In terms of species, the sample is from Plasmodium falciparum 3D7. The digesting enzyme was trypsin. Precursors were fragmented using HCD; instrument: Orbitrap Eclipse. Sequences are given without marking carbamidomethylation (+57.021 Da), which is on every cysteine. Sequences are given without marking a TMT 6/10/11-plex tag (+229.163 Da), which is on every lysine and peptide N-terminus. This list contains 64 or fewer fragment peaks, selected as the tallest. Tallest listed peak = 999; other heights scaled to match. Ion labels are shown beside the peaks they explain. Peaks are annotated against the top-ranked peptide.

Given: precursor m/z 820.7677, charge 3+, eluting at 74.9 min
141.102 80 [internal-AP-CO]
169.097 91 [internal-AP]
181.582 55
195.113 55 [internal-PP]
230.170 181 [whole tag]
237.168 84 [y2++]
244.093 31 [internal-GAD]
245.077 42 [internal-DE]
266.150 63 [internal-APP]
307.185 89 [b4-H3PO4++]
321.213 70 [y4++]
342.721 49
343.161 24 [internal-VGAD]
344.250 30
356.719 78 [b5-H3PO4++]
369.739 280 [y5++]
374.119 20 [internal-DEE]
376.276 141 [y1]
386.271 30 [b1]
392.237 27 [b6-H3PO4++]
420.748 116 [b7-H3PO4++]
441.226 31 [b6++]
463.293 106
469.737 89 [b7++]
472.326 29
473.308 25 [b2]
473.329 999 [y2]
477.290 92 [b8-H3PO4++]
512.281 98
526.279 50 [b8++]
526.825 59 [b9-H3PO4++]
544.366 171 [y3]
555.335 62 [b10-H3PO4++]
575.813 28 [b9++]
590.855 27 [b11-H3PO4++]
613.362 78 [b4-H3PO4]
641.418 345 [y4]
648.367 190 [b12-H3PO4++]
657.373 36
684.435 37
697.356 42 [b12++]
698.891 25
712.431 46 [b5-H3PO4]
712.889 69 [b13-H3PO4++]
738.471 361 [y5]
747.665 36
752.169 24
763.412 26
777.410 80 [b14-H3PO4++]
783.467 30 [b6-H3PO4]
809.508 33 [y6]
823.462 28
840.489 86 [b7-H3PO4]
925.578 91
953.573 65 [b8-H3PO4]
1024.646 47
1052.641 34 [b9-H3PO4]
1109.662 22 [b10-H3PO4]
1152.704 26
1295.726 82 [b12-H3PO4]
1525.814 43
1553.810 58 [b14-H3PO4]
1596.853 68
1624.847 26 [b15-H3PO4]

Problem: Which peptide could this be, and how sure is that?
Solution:
1. RSAS[+79.9663]VAGIVGADEEAPPAPK - strong
2. RS[+79.9663]ASVAGIVGADEEAPPAPK - very weak
Localization is not certain.